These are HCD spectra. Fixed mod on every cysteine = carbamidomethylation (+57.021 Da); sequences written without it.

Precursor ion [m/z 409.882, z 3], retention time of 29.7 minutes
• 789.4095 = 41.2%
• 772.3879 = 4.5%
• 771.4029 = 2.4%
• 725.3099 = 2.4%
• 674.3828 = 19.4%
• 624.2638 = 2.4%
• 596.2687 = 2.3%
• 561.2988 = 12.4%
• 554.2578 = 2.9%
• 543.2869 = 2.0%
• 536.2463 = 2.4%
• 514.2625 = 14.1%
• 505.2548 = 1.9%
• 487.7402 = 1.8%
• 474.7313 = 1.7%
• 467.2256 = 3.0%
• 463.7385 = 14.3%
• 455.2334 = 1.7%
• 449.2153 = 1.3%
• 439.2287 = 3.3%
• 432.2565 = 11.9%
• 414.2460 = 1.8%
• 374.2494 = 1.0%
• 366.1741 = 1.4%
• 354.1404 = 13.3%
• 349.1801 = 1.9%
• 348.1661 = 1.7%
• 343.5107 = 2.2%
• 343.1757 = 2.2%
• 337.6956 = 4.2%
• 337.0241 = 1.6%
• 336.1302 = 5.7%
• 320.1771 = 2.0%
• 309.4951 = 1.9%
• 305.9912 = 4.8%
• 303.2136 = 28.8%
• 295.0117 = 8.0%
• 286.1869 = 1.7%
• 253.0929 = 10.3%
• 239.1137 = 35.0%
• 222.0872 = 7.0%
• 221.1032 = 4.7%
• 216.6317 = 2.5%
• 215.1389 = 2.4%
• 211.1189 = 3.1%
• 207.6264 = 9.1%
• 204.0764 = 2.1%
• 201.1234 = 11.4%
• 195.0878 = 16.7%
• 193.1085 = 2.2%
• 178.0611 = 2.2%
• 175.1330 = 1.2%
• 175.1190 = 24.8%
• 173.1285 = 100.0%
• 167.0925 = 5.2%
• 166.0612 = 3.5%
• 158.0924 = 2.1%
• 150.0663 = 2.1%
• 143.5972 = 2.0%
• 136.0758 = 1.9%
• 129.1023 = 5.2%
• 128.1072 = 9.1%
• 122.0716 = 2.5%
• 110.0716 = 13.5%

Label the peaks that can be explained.
y4: 432.26
y4(2+): 216.63
y5: 561.30
y6: 674.38
y6(2+): 337.70
y7: 789.41
y8(2+): 463.74
y8(3+): 309.50
y9(2+): 514.26
y9(3+): 343.18
b2: 201.12
b4: 439.23
b5: 554.26
y4-H2O: 414.25
y4-H2O(2+): 207.63
y5-H2O: 543.29
y7-H2O: 771.40
y7-NH3: 772.39
y8-NH3(2+): 455.23
y9-H2O(2+): 505.25
b4-H2O(2+): 211.12
b5-H2O: 536.25
a2: 173.13
Imm-H: 110.07
y9(3+) isotope: 343.51

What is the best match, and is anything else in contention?
SITHDIEEKGV (strong, 90%)